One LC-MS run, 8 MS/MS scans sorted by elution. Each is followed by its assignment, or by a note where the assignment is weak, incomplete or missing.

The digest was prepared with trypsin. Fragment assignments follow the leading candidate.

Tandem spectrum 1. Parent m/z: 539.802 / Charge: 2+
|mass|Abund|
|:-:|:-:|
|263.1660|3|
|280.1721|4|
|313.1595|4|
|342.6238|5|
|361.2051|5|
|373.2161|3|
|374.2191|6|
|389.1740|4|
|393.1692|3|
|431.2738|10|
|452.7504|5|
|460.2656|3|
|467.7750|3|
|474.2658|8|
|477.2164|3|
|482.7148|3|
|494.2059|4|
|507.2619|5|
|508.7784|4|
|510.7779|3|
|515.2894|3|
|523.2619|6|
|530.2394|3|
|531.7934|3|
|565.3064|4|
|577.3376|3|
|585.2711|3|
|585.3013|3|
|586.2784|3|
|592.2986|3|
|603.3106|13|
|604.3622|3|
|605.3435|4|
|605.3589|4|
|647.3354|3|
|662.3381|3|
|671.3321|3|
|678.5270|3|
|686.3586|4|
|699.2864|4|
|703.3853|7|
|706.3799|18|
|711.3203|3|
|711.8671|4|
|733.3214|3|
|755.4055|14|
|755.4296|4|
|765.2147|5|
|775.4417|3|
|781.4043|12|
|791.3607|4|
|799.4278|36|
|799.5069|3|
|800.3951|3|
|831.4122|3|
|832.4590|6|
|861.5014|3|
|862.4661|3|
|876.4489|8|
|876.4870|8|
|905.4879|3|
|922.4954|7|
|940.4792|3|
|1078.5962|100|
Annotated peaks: -
Peptide call: no confident match

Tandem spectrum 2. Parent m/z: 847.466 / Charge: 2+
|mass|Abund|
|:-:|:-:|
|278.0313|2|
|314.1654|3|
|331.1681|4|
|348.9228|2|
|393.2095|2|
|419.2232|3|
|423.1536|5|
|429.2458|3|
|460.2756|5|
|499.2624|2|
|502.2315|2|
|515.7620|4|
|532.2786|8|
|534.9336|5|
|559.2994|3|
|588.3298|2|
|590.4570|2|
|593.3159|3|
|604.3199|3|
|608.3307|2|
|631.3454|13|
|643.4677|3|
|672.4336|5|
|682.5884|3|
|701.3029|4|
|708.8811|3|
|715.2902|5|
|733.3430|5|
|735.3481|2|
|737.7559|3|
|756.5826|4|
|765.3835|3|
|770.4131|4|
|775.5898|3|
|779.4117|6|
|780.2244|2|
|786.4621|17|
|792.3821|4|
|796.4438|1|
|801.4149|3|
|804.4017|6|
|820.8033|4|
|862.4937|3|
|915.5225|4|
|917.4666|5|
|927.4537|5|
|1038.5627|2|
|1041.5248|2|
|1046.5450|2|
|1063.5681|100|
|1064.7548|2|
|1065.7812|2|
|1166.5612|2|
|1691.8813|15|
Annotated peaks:
314.1654: b3
460.2756: y4
532.2786: b5
588.3298: y5
608.3307: y11-H2O++
631.3454: b6
1046.5450: y9-NH3
1063.5681: y9
Peptide call: AELFAVVKTM(+15.99)QALEK
Assignment confidence: 25%
Could also be: anything else (confidence 75%)

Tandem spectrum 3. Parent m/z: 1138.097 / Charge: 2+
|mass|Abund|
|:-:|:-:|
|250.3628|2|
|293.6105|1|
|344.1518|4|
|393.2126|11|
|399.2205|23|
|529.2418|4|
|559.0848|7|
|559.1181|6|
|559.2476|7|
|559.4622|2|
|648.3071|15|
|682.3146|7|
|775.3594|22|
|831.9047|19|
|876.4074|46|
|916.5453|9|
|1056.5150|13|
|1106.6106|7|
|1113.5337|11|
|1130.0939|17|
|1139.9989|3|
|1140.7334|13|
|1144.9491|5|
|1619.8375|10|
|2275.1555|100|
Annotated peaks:
399.2205: b4
775.3594: b7
876.4074: b8
916.5453: y10
1113.5337: b11-H2O
Peptide call: AEVVM(+15.99)TQTPASVEAAVGGTVTIK
Assignment confidence: 60%
Could also be: anything else (confidence 40%)

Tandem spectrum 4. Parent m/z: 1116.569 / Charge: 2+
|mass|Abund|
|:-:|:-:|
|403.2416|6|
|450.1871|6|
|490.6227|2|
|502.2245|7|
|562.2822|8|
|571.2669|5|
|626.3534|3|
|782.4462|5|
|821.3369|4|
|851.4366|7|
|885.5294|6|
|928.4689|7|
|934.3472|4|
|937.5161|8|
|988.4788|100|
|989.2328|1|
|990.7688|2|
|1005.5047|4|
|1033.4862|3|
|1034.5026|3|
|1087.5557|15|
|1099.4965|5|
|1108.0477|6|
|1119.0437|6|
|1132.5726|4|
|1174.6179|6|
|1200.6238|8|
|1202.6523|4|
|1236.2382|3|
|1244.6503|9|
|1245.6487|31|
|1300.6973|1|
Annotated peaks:
502.2245: b5-H2O
988.4788: y9
1087.5557: y10
1108.0477: precursor-NH3++
1200.6238: y11
1244.6503: b12
Peptide call: GEVAYIDGQVLVPPGYGQDVR
Assignment confidence: 60%
Could also be: anything else (confidence 40%)

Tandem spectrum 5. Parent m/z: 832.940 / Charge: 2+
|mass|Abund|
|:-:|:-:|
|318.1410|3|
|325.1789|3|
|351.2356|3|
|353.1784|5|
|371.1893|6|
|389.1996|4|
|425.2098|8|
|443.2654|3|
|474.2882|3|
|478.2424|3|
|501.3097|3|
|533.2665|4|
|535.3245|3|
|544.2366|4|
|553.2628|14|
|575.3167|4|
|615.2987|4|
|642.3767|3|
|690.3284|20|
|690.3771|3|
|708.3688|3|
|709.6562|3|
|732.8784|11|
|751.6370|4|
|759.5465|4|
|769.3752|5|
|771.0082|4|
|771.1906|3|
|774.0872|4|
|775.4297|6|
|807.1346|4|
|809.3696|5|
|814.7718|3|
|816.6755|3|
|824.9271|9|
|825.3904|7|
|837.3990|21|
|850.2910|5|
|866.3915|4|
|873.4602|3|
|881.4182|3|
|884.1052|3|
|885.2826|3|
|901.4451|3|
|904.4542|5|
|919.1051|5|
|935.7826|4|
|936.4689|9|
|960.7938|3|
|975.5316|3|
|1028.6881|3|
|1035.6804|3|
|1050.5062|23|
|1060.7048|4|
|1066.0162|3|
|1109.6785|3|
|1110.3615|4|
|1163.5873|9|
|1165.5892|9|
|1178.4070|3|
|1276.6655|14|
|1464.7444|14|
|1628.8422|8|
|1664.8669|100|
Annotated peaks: -
Peptide call: unidentified

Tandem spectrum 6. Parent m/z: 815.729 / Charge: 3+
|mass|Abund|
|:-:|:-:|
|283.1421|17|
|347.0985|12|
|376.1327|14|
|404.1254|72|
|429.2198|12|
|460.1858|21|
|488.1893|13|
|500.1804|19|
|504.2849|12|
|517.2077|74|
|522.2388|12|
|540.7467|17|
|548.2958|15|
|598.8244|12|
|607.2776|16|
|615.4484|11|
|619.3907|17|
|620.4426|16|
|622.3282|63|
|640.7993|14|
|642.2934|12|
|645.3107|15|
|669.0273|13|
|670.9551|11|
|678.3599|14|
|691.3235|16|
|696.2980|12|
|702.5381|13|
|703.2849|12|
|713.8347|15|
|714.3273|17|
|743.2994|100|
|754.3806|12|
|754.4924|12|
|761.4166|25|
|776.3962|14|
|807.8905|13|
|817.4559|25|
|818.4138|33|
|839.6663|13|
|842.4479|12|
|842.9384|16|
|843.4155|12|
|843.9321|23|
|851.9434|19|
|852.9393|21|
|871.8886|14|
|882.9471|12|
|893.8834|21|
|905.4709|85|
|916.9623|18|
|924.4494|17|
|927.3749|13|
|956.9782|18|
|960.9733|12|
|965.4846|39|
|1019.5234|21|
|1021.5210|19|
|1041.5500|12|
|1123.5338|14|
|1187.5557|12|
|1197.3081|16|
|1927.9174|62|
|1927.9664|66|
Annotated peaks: -
Peptide call: unassigned

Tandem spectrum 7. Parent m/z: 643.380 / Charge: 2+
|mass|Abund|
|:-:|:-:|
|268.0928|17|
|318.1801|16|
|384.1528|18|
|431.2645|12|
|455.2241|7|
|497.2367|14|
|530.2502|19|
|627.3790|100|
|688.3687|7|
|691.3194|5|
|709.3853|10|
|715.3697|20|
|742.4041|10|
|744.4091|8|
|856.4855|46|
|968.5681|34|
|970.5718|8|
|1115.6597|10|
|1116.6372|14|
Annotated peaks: -
Peptide call: not identified

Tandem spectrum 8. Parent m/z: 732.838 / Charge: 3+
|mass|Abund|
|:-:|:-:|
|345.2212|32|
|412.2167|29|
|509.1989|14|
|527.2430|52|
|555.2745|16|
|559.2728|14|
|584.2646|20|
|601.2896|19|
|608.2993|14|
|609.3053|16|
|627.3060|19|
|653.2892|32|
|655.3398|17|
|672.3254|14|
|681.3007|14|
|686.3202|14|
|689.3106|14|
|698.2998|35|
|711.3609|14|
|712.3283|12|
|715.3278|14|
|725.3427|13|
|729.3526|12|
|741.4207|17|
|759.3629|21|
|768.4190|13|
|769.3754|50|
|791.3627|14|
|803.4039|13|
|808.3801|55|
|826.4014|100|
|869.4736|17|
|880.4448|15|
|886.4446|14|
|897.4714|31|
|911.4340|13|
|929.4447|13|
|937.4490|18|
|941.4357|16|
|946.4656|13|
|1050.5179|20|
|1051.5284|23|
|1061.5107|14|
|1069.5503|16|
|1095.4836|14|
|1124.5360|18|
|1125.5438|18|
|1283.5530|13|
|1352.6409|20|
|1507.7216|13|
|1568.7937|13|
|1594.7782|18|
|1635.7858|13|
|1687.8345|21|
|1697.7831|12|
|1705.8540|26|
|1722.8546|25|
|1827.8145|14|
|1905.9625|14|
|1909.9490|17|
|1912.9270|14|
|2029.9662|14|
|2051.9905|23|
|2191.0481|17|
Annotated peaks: -
Peptide call: no peptide assigned